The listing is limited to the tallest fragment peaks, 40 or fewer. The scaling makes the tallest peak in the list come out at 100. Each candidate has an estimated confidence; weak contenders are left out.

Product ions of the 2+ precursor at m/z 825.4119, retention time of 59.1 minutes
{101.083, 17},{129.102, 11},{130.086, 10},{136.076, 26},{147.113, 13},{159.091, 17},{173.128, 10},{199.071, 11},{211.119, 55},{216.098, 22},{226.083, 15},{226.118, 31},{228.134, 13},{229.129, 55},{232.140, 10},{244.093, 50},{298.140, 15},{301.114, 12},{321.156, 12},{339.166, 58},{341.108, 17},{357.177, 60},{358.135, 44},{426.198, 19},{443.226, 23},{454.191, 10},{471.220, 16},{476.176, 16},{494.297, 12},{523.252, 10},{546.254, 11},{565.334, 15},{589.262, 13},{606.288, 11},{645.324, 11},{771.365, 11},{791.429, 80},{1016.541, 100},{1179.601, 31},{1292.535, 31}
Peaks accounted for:
129.102,y(1)-H2O
130.086,y(1)-NH3
136.076,imm(Y)
147.113,y(1)
216.098,a(2)
226.083,b(2)-H2O
226.118,int. PQ
228.134,int. GGL
244.093,b(2)
298.140,int. PEA
301.114,b(3)
341.108,b(4)-NH3
357.177,int. EGGL
358.135,b(4)
426.198,int. QPEA
443.226,a(5)
454.191,b(5)-NH3
471.220,b(5)
494.297,y(4)
523.252,int. PQPEA
546.254,int. PEATF
565.334,y(5)
645.324,int. PEATFV
791.429,y(7)
1016.541,y(9)
1179.601,y(10)
What it could be:
* NEGGLYPQPEATFVK [99%]
PTMs: none | Theoretical neutral mass: 1648.8097 Da | Share of listed intensity explained: 67% | Bond coverage: 9 of 14 | From protein: FACT complex subunit spt16 (dre4, Q8IRG6) | Protein's organism: Drosophila melanogaster | Precursor neutral mass: 1648.809 Da

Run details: Derived from Drosophila melanogaster. Enzyme: trypsin. Mass spectrometer: Q Exactive. Fragmentation method: HCD.